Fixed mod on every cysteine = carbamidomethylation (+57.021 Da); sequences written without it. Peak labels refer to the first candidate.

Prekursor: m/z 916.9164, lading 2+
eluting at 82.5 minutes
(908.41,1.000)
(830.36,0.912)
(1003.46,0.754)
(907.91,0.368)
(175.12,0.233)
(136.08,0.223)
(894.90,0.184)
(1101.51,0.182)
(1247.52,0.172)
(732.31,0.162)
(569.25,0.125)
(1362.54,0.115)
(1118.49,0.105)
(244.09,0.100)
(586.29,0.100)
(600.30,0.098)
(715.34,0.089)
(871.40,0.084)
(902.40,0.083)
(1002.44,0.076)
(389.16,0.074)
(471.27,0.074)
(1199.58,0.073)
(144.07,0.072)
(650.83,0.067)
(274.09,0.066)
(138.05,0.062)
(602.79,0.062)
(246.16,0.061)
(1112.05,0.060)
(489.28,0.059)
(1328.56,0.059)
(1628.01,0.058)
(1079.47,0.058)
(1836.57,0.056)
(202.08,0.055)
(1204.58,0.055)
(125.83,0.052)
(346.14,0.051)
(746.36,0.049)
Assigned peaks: 175.12 [y1]; 246.16 [y2]; 569.25 [y4]; 732.31 [y5]; 1003.46 [y8]; 1118.49 [y9]; 1247.52 [y10]; 586.29 [b5]; 715.34 [b6]; 830.36 [b7]; 1002.44 [b9]; 1101.51 [b10]; 389.16 [y3-NH3]; 907.91 [prec-H2O²⁺]; 908.41 [prec-NH3²⁺]; 136.08 [imm. Y]
Suggested sequence: [Carbamyl]-N[Deamidated]SLRAEDTAVYYCAR
Probability: 0.99
Not ruled out: -
Modifications: carbamylation on the N-terminus and deamidation on N1
Formula: C76H117N23O28S
Precursor mass error: +1.3 ppm
Explained intensity: 73%
Bonds covered: 8 of 14
Order not shown by the fragments: N1-A5, T8-A9, Y12-C13

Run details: Taxon: Homo sapiens. Experimental condition: material: colorectal tissue, microdissected cells (FFPE); clinical group: adenoma. Peptides were fragmented with HCD.